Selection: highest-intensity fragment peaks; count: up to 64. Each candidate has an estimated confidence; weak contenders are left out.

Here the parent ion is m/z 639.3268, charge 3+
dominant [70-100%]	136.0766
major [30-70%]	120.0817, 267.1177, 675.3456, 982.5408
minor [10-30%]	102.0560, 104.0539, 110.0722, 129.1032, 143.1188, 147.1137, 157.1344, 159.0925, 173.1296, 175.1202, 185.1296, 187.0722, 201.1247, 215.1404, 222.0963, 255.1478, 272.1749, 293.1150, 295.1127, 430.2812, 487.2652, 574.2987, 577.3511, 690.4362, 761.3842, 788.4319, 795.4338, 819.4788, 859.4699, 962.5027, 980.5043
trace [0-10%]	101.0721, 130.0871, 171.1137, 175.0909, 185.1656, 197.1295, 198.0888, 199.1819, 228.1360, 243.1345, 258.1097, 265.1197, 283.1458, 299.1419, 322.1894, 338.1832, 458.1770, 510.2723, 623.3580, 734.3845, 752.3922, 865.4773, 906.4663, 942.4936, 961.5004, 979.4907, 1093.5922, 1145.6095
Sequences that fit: {"MANGLIEAAGEALTSTNPR": 0.90}
Modifications: none; Monoisotopic mass: 1914.9469 Da; Error: +6.1 ppm; Bond coverage: 7 of 18; Protein match: Uncharacterized protein (CAALFM_C104460CA, Q59RC4); Taxon: Candida albicans
Peak annotations: 675.3456 [y6], 574.2987 [y5], 104.0539 [imm. M], 272.1749 [y2], 175.1202 [y1], 102.0560 [imm. E], 788.4319 [y7], 255.1478 [y2-NH3], 487.2652 [y4], 859.4699 [y8], 175.0909 [a2], 258.1097 [AGE internal]
Another precursor seems to contribute: MYYELFAIAR [z=2] - 295.1127 [b2], 430.2812 [y4], 458.1770 [b3], 577.3511 [y5], 690.4362 [y6], 819.4788 [y7], 982.5408 [y8], 1145.6095 [y9]

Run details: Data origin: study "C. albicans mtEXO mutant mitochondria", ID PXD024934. The sample derives from Candida albicans. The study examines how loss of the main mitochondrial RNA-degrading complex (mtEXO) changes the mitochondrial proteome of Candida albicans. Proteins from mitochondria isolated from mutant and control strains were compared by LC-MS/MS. Experimental condition: material: isolated mitochondria; extract: FASP trypsin digest. The peptides result from digestion with trypsin. Spectra were recorded on LTQ Orbitrap Elite using HCD fragmentation.